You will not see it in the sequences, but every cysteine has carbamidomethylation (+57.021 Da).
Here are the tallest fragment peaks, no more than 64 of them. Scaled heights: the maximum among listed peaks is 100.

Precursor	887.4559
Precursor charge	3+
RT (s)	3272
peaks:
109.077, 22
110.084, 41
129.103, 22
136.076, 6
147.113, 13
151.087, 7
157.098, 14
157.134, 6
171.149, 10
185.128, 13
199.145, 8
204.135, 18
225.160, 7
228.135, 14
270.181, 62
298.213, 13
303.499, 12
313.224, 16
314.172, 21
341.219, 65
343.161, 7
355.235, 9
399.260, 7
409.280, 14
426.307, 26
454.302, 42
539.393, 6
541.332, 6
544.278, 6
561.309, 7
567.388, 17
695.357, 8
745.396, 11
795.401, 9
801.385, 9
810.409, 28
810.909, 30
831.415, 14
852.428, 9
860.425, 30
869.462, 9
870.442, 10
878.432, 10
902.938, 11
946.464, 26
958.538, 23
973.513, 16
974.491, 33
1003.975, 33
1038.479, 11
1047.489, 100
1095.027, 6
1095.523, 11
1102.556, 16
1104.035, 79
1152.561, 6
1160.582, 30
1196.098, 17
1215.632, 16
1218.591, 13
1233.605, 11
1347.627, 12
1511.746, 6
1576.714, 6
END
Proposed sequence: GVLALLSDSTNAERPGFTPSESNIGK [99%]
Precursor error: +0.2 ppm | Precursor neutral mass: 2659.346 Da
Marked peaks: 129.10: a2; 147.11: y1; 157.10: b2; 157.13: int(LA-CO); 185.13: int(LA); 204.14: y2; 228.14: int(NI); 270.18: b3; 298.21: int(LAL); 313.22: a4; 341.22: b4; 426.31: a5; 454.30: b5; 539.39: a6; 567.39: b6; 695.36: y13²⁺; 795.40: y15²⁺; 831.42: y8; 852.43: y16²⁺; 902.94: y17²⁺; 946.46: y18²⁺; 1003.98: y19²⁺; 1038.48: y20-H2O²⁺; 1047.49: y20²⁺; 1095.03: y21-H2O²⁺; 1095.52: y21-NH3²⁺; 1104.04: y21²⁺; 1160.58: y22²⁺; 1196.10: y23²⁺; 1233.61: y12

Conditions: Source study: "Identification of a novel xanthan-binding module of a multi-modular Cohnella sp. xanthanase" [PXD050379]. The sample is from Cohnella sp. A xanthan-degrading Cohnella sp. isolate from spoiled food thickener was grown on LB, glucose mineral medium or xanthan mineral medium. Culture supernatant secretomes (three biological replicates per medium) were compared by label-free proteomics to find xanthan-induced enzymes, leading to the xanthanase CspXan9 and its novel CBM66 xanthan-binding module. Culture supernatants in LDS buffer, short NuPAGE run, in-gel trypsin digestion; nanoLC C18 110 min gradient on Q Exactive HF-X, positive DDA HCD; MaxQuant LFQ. The sample: strain: 56 VKM B-36720; genome: JAZDQE000000000; material: culture supernatant (secretome); extract: in-gel tryptic digest. The sample was digested using trypsin. Frag. method: HCD.